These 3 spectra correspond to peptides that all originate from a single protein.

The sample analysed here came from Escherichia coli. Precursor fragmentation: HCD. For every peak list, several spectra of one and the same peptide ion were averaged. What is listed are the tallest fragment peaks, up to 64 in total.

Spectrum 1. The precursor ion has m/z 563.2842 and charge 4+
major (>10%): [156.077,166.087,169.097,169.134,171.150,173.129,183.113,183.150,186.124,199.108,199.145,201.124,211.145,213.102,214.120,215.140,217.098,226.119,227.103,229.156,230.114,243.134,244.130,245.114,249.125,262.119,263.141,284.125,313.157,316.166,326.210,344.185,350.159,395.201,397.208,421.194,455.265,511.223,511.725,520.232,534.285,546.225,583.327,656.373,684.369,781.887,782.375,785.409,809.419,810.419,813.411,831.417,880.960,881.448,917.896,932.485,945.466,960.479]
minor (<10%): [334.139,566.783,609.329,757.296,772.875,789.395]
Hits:
1. FNVEVVAIREATEEELAHGH (99%)
Identified fragments:
262.119  b2
781.887  y14++
831.417  y15++
213.102  y2
511.725  y9++
350.159  y3
880.960  y16++
421.194  y4
881.448  y16++ M+1
785.409  b14-H2O++
156.077  y1
945.466  y17++
656.373  b12-H2O++
534.285  y5
772.875  y14-H2O++

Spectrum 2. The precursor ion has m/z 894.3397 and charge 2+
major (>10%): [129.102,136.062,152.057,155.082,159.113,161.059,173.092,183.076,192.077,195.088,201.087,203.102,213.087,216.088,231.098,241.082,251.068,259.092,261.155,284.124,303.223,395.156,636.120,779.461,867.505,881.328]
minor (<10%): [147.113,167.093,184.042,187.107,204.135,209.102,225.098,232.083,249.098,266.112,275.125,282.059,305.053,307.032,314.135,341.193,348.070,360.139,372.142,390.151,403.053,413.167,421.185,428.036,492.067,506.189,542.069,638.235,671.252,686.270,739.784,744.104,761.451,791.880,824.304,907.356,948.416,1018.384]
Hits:
1. GHDHGHEHGGEGC[+57.0215]C[+57.0215]GGK (99%)
Identified fragments:
195.088  b2
129.102  y1-H2O
881.328  y9
261.155  y3
421.185  y4
671.252  y13++
824.304  y8
167.093  a2
147.113  y1
907.356  b8
739.784  y14++
204.135  y2
187.107  y2-NH3
1018.384  y10
638.235  y6

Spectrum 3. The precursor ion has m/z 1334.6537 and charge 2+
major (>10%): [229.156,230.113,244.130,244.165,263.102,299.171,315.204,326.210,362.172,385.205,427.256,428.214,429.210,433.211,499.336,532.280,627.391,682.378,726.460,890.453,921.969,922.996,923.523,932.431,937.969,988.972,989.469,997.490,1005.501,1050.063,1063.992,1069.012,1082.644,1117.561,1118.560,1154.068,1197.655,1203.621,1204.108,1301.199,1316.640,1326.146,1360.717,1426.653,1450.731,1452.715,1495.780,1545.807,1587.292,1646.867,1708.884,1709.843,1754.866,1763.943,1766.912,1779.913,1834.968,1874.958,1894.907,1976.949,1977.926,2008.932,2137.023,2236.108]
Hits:
1. FDVAVGANDAYGQYDENLVQRVPK (99%)
Identified fragments:
1545.807  y13
2137.023  y19
1779.913  y15
433.211  b4
1069.012  y19++
1082.644  y9
1118.560  y20++
1203.621  y22++
1708.884  y14
1204.108  y22++ M+1
362.172  b3
1326.146  parent-NH3++
1360.717  y11
1894.907  y16
1154.068  y21++
726.460  y6
2008.932  y17
244.165  y2
1197.655  y10
326.210  y3-NH3
263.102  b2
890.453  y15++
627.391  y5
532.280  b5
299.171  int AVGA
499.336  y4
385.205  int DVAV
2236.108  y20

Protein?
FKBP-type peptidyl-prolyl cis-trans isomerase SlyD (slyD, P0A9K9).

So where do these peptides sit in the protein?
FDVAVGANDAYGQYDENLVQRVPK (58-81), FNVEVVAIREATEEELAHGH (132-151), GHDHGHEHGGEGCCGGK (172-188).

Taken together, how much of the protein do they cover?
61 of 196 residues (31%).